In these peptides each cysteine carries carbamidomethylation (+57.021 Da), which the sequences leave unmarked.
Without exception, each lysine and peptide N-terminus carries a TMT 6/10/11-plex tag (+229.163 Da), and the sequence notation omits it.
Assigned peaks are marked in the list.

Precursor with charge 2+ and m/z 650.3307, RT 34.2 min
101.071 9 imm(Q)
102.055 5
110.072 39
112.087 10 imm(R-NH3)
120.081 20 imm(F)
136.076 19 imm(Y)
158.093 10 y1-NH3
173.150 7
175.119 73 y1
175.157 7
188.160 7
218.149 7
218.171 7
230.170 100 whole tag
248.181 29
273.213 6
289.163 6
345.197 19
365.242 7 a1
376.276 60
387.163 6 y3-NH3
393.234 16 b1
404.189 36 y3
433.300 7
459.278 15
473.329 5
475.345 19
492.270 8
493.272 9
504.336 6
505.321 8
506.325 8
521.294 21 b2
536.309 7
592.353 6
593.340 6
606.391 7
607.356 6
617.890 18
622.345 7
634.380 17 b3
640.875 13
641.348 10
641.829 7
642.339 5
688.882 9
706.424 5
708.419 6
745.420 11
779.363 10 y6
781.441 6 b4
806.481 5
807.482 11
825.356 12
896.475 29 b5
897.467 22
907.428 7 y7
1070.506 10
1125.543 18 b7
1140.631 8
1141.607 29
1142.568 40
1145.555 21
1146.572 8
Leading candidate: YQLFDNDR
Confidence: 99%
Mods: only the fixed ones
Elemental formula: C55[13C]4H87N14[15N]O18
Monoisotopic mass: 1298.6458 Da
Mass error: +0.8 ppm
Source protein: Nuclear transport factor 2 (Nutf2, P61972)
Position in protein: 19-26
Protein's organism: Rattus norvegicus
Observed mass: 1298.647 Da
Peptide ends: one end was not made by the enzyme

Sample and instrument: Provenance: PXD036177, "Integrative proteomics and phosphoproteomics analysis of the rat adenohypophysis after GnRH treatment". Source organism: Rattus norvegicus. Sample conditions: material: adenohypophysis; multiplexed conditions: negative control and GnRH (gonadorelin) treated. Enzyme: trypsin. MS/MS on Q Exactive HF, fragmentation by HCD.